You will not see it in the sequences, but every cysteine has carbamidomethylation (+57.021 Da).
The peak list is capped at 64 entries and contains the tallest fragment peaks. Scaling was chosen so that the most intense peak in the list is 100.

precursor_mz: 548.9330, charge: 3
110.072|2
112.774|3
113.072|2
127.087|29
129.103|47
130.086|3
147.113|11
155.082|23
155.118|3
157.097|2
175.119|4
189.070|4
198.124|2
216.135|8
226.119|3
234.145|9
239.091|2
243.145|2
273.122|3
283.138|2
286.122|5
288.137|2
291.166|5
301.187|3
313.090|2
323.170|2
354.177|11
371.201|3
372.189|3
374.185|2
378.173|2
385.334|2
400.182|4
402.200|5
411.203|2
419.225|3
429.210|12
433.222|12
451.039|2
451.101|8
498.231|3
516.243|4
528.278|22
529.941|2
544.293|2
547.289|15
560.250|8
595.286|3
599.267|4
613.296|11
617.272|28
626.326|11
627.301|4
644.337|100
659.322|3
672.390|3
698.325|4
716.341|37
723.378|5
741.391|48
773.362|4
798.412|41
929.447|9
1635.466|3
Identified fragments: 147.113 is y(1); 234.145 is y(2); 291.166 is y(3); 419.225 is y(4); 547.289 is y(6); 644.337 is y(7); 741.391 is y(8); 371.201 is y(8)++; 798.412 is y(9); 929.447 is y(10); 189.070 is b(2); 374.185 is b(4); 560.250 is b(6); 617.272 is b(7); 716.341 is b(8); 129.103 is y(1)-H2O; 130.086 is y(1)-NH3; 216.135 is y(2)-H2O; 402.200 is y(4)-NH3; 626.326 is y(7)-H2O; 723.378 is y(8)-H2O; 599.267 is b(7)-H2O; 698.325 is b(8)-H2O; 127.087 is int. GP-CO; 155.082 is int. GP; 157.097 is int. GV; 226.119 is int. PGA; 273.122 is int. QGS; 286.122 is int. MGP; 288.137 is int. GVM; 323.170 is int. PPGA; 354.177 is int. PGAQ; 372.189 is int. KGDA; 498.231 is int. PGAQGS
Candidate peptides:
  GMKGDAGVMGPPGAQGSK - 99%
Modifications: none; Calculated monoisotopic mass: 1643.7760 Da; Precursor error: +0.7 ppm; Share of listed intensity explained: 79%; Cleavages seen: 13 of 17; From protein: Macrophage receptor MARCO (MARCO, Q9UEW3); Organism: Homo sapiens; Observed mass: 1643.777 Da; Order not fixed by the main ion series: G1-M2, K3-G4, D5-A6, G13-A14

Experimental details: The sample was taken from Homo sapiens. The proteins had been digested by trypsin. The experiment used HCD for fragmentation.